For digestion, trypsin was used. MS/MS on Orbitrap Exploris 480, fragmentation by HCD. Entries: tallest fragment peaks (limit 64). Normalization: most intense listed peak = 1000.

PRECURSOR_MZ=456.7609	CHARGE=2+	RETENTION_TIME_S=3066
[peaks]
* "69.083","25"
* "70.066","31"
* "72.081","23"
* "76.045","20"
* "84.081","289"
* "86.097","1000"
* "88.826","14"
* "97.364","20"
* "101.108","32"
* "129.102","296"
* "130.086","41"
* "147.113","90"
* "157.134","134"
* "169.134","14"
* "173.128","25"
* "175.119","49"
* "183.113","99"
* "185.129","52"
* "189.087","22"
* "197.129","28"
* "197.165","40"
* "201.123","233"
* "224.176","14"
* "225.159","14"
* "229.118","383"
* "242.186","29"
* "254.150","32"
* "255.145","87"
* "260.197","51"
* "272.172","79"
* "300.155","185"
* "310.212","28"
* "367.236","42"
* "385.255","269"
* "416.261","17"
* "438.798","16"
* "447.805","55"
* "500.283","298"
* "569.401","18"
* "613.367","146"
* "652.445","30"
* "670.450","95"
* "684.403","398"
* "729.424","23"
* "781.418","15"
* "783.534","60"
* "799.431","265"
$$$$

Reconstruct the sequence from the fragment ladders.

The neutral mass is 911.507 Da for the 2+ precursor at m/z 456.7609.

y ladder from the C-terminus, baseline water + proton = 19.018:
y1 175.119: +156.101 = R
y2 272.172: +97.053 = P
y3 385.255: +113.083 = L/I
y4 500.283: +115.028 = D
y5 613.367: +113.084 = L/I
y6 684.403: +71.036 = A
y7 799.431: +115.028 = D
From: last y ion; to: whole peptide (MH+); difference: 113.08 = L/I

Stepping through the b ions from the N-terminus, beginning from a proton (1.007):
b2 229.118: +228.111 = maybe D + L/I, or E + V, or M + P; order not shown
b3 300.155: +71.037 = A

Record: peptide LDALDLPR, matched; mass 911.508 Da, calculated. The mass differences alone cannot distinguish L from I.

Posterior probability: 99%
Identified fragments:
175.119	y1
272.172	y2
385.255	y3
500.283	y4
613.367	y5
684.403	y6
799.431	y7
229.118	b2
300.155	b3
255.145	y2-NH3
781.418	y7-H2O
201.123	a2
157.134	int. AL-CO
185.129	int. AL
70.066	imm. P
86.097	imm. L/I